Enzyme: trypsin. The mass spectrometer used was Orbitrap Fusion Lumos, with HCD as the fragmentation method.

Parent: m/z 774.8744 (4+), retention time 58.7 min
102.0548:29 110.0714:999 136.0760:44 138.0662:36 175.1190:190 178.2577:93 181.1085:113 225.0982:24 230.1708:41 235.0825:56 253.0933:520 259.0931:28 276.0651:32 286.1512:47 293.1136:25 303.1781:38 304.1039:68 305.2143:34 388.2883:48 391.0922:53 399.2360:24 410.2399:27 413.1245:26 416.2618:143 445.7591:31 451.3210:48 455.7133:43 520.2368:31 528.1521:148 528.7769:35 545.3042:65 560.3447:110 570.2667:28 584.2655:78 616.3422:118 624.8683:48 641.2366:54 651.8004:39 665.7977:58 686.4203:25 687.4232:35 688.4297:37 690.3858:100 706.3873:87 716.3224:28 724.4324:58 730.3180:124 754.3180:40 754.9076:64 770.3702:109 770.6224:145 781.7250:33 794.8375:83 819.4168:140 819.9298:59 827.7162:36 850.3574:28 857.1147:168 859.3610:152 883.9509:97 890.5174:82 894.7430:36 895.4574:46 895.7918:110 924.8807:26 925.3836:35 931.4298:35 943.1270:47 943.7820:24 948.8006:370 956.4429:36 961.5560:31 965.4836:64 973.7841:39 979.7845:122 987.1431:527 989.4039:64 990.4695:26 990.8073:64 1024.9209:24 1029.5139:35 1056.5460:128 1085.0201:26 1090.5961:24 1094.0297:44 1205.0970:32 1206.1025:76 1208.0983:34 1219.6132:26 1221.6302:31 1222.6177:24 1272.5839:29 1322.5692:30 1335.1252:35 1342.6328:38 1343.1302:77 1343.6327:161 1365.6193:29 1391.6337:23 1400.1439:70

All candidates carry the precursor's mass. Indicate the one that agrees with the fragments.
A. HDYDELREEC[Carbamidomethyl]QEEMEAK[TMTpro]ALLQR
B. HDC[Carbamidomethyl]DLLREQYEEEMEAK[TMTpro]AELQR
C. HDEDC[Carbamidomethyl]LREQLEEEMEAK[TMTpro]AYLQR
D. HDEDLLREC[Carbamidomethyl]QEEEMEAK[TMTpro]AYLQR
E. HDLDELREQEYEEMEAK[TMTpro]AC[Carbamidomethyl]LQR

Option B, HDC[Carbamidomethyl]DLLREQYEEEMEAK[TMTpro]AELQR. Number of matched b and y ions: 6 for A, 34 for B, 6 for C, 6 for D and 6 for E.

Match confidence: near certain, 99%
Labelled peaks:
102.0548,immonium E
110.0714,immonium H
136.0760,immonium Y
175.1190,y1
225.0982,a2
235.0825,b2-18
253.0933,b2
259.0931,internal-EE
276.0651,internal-DC[Carbamidomethyl]
286.1512,y2-17
293.1136,internal-YE
303.1781,y2
305.2143,tag ion
391.0922,internal-DC[Carbamidomethyl]D
399.2360,y3-17
413.1245,b3
416.2618,y3
455.7133,b7^2+
520.2368,b8^2+
528.1521,b4
545.3042,y4
560.3447,y7^2+
584.2655,b9^2+
616.3422,y5
624.8683,y8^2+
641.2366,b5
665.7977,b10^2+
690.3858,y9^2+
730.3180,b11^2+
754.3180,b6
754.9076,y10^2+
770.3702,parent-18^4+
770.6224,parent-17^4+
781.7250,y16^3+
794.8375,b12^2+
827.7162,b17^3+
850.3574,b13-18^2+
857.1147,y18^3+
859.3610,b13^2+
883.9509,y12^2+
895.4574,y19^3+
895.7918,y19^3+ M+1
924.8807,b14^2+
925.3836,b14^2+ M+1
948.8006,y20^3+
965.4836,y13^2+
987.1431,y21^3+
989.4039,b15^2+
1024.9209,b16^2+
1029.5139,y14^2+
1085.0201,y15-18^2+
1094.0297,y15^2+
1219.6132,y17-18^2+